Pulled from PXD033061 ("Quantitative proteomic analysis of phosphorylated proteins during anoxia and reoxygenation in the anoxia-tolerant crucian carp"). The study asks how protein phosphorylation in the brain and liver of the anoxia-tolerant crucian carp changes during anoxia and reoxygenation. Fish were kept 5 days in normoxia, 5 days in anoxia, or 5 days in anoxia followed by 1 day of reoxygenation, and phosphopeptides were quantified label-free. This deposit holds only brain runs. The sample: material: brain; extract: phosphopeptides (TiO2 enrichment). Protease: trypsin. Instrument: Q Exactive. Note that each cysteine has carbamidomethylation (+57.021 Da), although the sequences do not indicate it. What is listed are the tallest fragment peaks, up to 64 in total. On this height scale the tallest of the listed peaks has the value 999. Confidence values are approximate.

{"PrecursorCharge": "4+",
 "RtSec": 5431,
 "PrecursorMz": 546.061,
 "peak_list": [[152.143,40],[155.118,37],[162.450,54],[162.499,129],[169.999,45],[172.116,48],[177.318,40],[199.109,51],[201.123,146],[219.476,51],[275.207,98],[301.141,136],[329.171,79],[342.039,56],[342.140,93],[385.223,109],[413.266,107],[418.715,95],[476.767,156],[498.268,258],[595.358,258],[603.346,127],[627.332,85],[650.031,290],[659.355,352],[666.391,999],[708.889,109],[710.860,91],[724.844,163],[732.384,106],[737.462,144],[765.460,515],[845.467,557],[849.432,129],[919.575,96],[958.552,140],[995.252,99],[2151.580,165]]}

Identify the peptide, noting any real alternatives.
* DRLPLAVVGSNTIIEVNDKK	very high, 99%

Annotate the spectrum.
275.207  y2+
385.223  b3+
595.358  b5+
603.346  y5+
659.355  y12++
666.391  b6+
708.889  y13++
732.384  y6+
737.462  a7+
765.460  b7+
845.467  y7+
958.552  y8+

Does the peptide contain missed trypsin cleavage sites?
n = 2; after R2 and K19.

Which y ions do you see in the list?
y2, y5, y6, y7, y8, y12 and y13.

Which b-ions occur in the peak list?
b3, b5, b6 and b7.

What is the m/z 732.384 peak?
m/z 732.384 = y6+; the last 6 residues (EVNDKK), charge 1+.